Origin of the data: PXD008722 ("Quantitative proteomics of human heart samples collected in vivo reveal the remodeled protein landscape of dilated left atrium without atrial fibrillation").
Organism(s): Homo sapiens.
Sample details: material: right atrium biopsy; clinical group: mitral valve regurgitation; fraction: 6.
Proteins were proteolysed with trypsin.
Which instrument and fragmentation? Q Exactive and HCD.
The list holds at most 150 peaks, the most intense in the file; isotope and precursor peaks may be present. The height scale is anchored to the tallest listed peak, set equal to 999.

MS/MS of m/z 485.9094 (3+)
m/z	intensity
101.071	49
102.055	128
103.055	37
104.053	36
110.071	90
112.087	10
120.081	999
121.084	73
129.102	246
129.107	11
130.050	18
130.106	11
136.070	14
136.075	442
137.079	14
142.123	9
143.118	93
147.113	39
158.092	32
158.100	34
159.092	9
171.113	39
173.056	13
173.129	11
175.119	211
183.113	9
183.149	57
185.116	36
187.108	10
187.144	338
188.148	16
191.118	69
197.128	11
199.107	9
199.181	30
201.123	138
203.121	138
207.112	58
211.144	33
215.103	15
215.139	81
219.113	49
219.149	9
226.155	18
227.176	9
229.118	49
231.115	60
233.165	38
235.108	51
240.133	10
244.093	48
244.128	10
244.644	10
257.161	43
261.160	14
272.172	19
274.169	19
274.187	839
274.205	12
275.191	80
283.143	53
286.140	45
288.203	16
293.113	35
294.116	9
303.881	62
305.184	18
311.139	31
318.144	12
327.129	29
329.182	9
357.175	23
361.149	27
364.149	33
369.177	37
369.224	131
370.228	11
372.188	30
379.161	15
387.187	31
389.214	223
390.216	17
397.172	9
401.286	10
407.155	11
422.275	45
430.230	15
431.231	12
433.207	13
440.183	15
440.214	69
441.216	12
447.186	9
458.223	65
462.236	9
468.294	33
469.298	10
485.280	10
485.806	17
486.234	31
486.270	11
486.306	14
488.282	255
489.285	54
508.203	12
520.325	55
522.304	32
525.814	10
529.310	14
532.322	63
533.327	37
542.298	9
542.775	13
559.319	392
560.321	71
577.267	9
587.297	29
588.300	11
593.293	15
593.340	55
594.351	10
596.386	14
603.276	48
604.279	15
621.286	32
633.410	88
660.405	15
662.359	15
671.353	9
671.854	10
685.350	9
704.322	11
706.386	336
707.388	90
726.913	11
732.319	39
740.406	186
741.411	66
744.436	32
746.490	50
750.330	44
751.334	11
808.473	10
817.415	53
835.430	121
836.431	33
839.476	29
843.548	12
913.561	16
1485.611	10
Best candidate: TLGDAYEFAVDVR (99%)
PTMs: none
Intensity explained: 68%
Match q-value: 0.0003
From protein: Heat shock protein beta-7 (HSPB7, Q9UBY9)
Residues: 77-89
Stretches of unproven order: T1-L2, G3-D4
Fragment annotation: 102.055 [immonium E]; 112.087 [immonium R-NH3]; 120.081 [immonium F]; 121.084 [immonium F isotope]; 136.075 [immonium Y]; 137.079 [immonium Y isotope]; 143.118 [internal-LG-CO]; 158.092 [y1-NH3]; 171.113 [internal-LG]; 173.056 [internal-GD]; 175.119 [y1]; 187.108 [internal-VD-CO]; 187.144 [a2]; 188.148 [a2 isotope]; 191.118 [internal-FA-CO]; 197.128 [b2-H2O]; 207.112 [internal-AY-CO]; 215.103 [internal-VD]; 215.139 [b2]; 219.113 [internal-FA]; 235.108 [internal-AY]; 244.093 [internal-GDA]; 244.644 [y4++]; 257.161 [y2-NH3]; 274.187 [y2]; 275.191 [y2 isotope]; 286.140 [internal-LGD]; 293.113 [internal-YE]; 294.116 [internal-YE isotope]; 357.175 [internal-LGDA]; 364.149 [internal-AYE]; 369.177 [b4-H2O]; 372.188 [y3-NH3]; 387.187 [b4]; 389.214 [y3]; 390.216 [y3 isotope]; 407.155 [internal-GDAY]; 430.230 [a5]; 433.207 [internal-FAVD]; 440.183 [internal-YEF]; 440.214 [b5-H2O]; 441.216 [b5-H2O isotope]; 458.223 [b5]; 488.282 [y4]; 489.285 [y4 isotope]; 542.298 [y5-NH3]; 559.319 [y5]; 560.321 [y5 isotope]; 593.293 [a6]; 603.276 [b6-H2O]; 604.279 [b6-H2O isotope]; 621.286 [b6]; 706.386 [y6]; 707.388 [y6 isotope]; 732.319 [b7-H2O]; 750.330 [b7]; 751.334 [b7 isotope]; 817.415 [y7-H2O]; 835.430 [y7]; 836.431 [y7 isotope]